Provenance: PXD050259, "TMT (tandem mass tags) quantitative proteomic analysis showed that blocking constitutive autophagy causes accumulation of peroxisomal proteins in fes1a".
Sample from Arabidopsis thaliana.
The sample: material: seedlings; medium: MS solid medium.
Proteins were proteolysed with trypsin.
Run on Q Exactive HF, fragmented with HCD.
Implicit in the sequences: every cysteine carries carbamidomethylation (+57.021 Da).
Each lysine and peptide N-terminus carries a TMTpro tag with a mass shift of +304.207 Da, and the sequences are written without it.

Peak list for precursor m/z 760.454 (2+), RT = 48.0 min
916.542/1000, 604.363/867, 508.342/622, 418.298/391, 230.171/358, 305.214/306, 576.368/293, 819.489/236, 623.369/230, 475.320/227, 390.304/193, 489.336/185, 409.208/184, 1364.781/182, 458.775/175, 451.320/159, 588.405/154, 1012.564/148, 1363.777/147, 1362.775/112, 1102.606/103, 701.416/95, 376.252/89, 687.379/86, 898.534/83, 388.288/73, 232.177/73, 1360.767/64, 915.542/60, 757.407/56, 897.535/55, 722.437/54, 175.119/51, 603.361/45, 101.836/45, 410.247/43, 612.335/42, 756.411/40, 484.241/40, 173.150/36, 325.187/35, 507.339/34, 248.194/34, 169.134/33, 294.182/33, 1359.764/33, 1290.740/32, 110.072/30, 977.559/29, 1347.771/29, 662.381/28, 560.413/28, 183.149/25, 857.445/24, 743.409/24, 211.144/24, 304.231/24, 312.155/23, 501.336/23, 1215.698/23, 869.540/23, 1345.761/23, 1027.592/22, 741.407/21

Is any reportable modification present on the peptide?
No, none to report.

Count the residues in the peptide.
9 amino acid residues.

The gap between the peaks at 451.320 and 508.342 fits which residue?
It works out to 57.022, which fits glycine (G) (residue mass 57.021).

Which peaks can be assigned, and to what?
451.320 y1 +K, 508.342 y2 +G, 623.369 y3 +D, 722.437 y4 +V, 819.489 y5 +P, 410.247 y5 2+, 916.542 y6 +P, 458.775 y6 2+, 1102.606 y8 +GE, 418.298 b1 +L, 475.320 b2 +G, 604.363 b3 +E, 701.416 b4 +P, 897.535 b6 +PV, 1012.564 b7 +D, 898.534 y6-H2O, 390.304 a1, 576.368 a3, 869.540 a6, 294.182 PPV internal, 312.155 PVD internal, 409.208 PPVD internal, 305.214 intact tag

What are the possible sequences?
LGEPPVDGK
Confidence: high, 99%